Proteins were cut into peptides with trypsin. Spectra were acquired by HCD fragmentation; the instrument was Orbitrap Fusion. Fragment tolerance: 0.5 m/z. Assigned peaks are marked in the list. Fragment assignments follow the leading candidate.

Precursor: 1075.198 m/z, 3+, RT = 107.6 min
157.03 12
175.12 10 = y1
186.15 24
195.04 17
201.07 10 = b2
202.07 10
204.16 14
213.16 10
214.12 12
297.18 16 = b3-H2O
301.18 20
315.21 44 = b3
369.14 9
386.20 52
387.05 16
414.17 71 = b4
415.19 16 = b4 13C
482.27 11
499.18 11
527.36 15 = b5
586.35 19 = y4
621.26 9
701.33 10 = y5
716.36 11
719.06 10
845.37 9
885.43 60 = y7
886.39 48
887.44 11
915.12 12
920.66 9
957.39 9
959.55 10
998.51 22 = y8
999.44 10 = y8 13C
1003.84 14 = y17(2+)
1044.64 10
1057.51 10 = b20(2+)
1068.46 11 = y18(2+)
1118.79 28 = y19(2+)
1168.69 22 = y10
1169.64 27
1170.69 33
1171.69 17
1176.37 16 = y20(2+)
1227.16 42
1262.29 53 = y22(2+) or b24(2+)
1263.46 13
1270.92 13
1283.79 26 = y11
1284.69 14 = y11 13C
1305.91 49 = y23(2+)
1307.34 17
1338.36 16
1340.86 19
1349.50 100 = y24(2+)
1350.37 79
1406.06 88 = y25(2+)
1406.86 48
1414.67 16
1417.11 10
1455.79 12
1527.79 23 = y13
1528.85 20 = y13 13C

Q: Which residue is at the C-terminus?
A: Arginine, written R.

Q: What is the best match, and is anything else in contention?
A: LSNVISSATDTEEVHIMLDGLLPSDTYFR
Probability: 0.99

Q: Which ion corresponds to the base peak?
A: m/z 1349.50, ion y24(2+), the last 24 residues (SSATDTEEVHIMLDGLLPSDTYFR), charge 2+.

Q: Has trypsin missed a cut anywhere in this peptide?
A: None.

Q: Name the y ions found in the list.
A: y1, y4, y5, y7, y8, y10, y11, y13, y17, y18, y19, y20, y23, y24 and y25.

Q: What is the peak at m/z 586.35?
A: m/z 586.35 is identified as y4, representing the last 4 residues (TYFR), charge 1+.